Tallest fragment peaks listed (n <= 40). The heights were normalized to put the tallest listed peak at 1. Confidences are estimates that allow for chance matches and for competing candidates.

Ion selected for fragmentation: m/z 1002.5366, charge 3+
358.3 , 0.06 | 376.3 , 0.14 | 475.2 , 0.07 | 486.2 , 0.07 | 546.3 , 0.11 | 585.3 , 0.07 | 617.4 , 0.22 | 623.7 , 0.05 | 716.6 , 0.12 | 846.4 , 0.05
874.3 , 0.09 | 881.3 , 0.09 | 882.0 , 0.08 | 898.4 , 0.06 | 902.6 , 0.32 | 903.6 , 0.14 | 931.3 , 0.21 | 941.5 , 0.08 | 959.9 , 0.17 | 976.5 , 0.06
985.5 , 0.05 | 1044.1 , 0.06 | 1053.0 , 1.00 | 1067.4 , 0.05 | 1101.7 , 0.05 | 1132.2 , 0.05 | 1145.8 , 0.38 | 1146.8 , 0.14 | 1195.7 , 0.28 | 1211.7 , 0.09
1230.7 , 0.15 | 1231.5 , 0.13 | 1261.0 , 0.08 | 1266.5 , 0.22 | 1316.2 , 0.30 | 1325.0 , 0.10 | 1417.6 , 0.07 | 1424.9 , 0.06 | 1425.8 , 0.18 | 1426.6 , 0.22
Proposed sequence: [TMT6plex]-QQVC[Carbamidomethyl]EESRPLYAAVGADWVAAVK[TMT6plex] (0.99)
Modified residues: a TMT 6/10/11-plex tag on the N-terminus, carbamidomethylation on C4 and a TMT 6/10/11-plex tag on K23
Formula: C128[13C]8H215N33[15N]2O39S
Share of listed intensity explained: 65%
Backbone bonds with an ion: 14 of 22
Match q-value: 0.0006
From protein: Ankyrin repeat protein (PAPYR_10338, A0ABQ8U654)
Taxon: Paratrimastix pyriformis
Precursor neutral mass: 3004.588 Da
Labelled peaks: 376.3 is y1 +K[TMT6plex]; 475.2 is y2 +V; 546.3 is y3 +A; 617.4 is y4 +A; 716.6 is y5 +V; 902.6 is y6 +W; 1261.0 is y21²⁺; 1325.0 is y22²⁺ +Q; 486.2 is b2 +[TMT6plex]-QQ; 585.3 is b3 +V; 874.3 is b5 +C[Carbamidomethyl]E; 623.7 is b8²⁺ +ESR; 881.3 is b13²⁺; 931.3 is b14²⁺ +V; 959.9 is b15²⁺ +G; 1053.0 is b17²⁺ +AD; 1230.7 is b20²⁺ +WVA; 1266.5 is b21²⁺ +A; 985.5 is b6-H2O; 1145.8 is y9 or b18²⁺; 903.6 is y6 isotope

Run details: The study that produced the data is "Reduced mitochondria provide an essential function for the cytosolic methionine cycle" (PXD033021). Sample organism: Paratrimastix pyriformis. The sample: material: cells; tmt channels: differential centrifugation subcellular fractions (LOPIT). Proteins were proteolysed with trypsin. The instrument in this experiment was Orbitrap Fusion; ions were fragmented by CID. Fragment masses are of low resolution, good to about 0.5 m/z.